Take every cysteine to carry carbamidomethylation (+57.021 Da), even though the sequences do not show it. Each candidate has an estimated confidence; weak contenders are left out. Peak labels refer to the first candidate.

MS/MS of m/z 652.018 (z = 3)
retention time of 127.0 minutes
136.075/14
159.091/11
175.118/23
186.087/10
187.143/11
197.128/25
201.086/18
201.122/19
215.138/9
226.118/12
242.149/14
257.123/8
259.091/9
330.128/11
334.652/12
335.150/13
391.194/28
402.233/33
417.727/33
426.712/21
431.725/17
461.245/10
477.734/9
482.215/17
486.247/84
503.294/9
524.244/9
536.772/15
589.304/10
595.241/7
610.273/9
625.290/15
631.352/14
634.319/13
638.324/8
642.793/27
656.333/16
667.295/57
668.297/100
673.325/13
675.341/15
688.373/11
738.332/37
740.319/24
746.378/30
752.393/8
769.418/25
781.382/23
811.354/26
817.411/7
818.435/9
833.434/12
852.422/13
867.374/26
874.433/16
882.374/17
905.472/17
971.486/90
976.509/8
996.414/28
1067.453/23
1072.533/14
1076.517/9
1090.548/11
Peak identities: 175.118 = y1 +R, 503.294 = y4 +SIQ, 631.352 = y5 +Q, 746.378 = y6 +D, 874.433 = y7 +Q, 971.486 = y8 +P, 486.247 = y8^2+, 1072.533 = y9 +T, 536.772 = y9^2+, 242.149 = b2 +LQ, 656.333 = b6, 769.418 = b7 +L, 477.734 = y8-NH3^2+, 638.324 = b6-H2O, 752.393 = b7-NH3
Assignment: LQQQSALLTPQDQSIQR [99%]
Formula: C82H140N26O29
Cleavages seen: 10 of 16
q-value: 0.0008
Residues the ladder does not order: L1-Q2, Q3-A6, S14-Q16

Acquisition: Experimental condition: organism: Synechococcus; treatment: cyanophage infection. Proteolysis: trypsin. MS/MS on Q Exactive, fragmentation by HCD.